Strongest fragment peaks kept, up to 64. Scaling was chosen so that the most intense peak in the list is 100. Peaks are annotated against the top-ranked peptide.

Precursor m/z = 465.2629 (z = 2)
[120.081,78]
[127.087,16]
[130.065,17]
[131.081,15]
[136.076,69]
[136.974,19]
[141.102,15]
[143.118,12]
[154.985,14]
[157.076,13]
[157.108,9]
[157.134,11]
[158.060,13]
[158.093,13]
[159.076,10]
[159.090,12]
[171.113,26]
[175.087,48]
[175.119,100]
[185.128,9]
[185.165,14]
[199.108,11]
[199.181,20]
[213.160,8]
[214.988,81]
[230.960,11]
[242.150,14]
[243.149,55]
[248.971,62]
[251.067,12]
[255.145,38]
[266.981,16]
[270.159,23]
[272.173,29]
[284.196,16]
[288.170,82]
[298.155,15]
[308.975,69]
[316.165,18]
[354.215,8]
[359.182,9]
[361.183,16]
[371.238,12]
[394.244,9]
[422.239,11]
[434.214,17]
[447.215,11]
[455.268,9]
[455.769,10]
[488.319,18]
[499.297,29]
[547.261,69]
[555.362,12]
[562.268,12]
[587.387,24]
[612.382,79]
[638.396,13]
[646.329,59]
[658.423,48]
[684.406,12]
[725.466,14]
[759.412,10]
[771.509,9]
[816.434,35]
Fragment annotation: 143.118: a2+ | 157.108: y1-H2O+ | 158.093: y1-NH3+ | 159.090: immonium W | 171.113: b2+ | 175.119: y1+ | 284.196: b3+ | 361.183: y3+ | 547.261: y4+ | 646.329: y5+ | 759.412: y6+ | 816.434: y7+
Possible sequences:
  LGIVWADR	99%
Modifications: none; Chemical formula: C43H68N12O11; Intensity explained: 23%; Backbone bonds with an ion: 6 of 7; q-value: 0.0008; Source protein: KIF-binding protein (PTSG_12368, F2UD68); Species: Salpingoeca rosetta; Residues whose order the peaks leave open: A6-D7
Further peaks fit a co-eluting peptide: SAIAVSLLR [z=2] - 159.076: b2+ | 488.319: y4+ | 587.387: y5+ | 658.423: y6+ | 771.509: y7+

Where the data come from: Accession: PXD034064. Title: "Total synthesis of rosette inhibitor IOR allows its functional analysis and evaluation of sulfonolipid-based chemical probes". The peptides come from proteins digested with trypsin.